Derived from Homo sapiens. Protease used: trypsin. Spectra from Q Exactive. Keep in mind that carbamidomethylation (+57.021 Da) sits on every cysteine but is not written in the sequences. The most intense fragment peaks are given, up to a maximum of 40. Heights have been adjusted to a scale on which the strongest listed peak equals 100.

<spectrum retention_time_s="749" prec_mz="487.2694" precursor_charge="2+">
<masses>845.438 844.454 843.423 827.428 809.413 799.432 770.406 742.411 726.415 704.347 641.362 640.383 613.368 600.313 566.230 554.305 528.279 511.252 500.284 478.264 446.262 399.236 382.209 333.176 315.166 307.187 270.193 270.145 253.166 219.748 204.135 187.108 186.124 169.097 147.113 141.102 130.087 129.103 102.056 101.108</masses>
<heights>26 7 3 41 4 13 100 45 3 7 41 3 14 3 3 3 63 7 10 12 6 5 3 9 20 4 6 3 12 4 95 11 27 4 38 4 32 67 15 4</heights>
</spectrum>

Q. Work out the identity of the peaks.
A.
770.406: b6
204.135: y2
129.103: y1-H2O
528.279: b4
742.411: a6
827.428: b7
641.362: b5
147.113: y1
130.087: y1-NH3
186.124: y2-H2O
315.166: y3-H2O
102.056: imm. E
613.368: a5
799.432: a7
253.166: b2-NH3
478.264: p-H2O++
187.108: y2-NH3
500.284: a4
333.176: y3
704.347: y6
511.252: b4-NH3
270.193: b2
446.262: y4
399.236: b3
101.108: imm. K
809.413: b7-H2O
843.423: y7-NH3
382.209: b3-NH3

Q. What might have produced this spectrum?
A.
1. LREEIEGK - very strong, 99%